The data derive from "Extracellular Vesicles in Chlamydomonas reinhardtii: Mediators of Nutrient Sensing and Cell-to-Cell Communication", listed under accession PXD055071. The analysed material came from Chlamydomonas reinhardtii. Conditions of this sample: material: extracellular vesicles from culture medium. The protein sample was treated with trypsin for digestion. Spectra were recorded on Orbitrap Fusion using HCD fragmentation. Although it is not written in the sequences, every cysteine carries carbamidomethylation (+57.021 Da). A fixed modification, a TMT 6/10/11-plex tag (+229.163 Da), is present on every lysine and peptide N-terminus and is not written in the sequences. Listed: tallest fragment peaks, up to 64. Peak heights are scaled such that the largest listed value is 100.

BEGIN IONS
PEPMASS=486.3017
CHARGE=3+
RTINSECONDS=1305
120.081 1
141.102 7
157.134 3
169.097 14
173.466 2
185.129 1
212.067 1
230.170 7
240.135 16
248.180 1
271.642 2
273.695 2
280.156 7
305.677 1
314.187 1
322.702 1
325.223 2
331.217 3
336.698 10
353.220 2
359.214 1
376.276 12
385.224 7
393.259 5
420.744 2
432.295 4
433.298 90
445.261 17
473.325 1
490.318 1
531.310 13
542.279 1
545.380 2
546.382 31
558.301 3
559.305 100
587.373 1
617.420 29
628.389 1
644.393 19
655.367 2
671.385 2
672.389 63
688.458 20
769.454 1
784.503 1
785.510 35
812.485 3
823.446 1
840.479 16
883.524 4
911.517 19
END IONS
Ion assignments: 376.276 y1+, 433.298 y2+, 546.382 y3+, 273.695 y3++, 617.420 y4+, 688.458 y5+, 785.510 y6+, 393.259 y6++, 331.217 b1+, 445.261 b2+, 559.305 b3+, 672.389 b4+, 840.479 b6+, 911.517 b7+, 542.279 b3-NH3+, 655.367 b4-NH3+, 823.446 b6-NH3+, 531.310 a3+, 644.393 a4+, 812.485 a6+, 883.524 a7+, 141.102 internal PA-CO, 157.134 internal AL-CO, 169.097 internal PA, 185.129 internal AL, 240.135 internal PAA, 353.220 internal LPAA, 230.170 tag ion
Candidate sequences:
- TNNLPAALGK (confidence 99%)
Mods: only the fixed ones
Formula: C59[13C]8H115N15[15N]2O18
Monoisotopic mass: 1455.8815 Da
Precursor error: +1.2 ppm
Explained intensity: 90%
Bond coverage: 9 of 9
Neutral mass: 1455.883 Da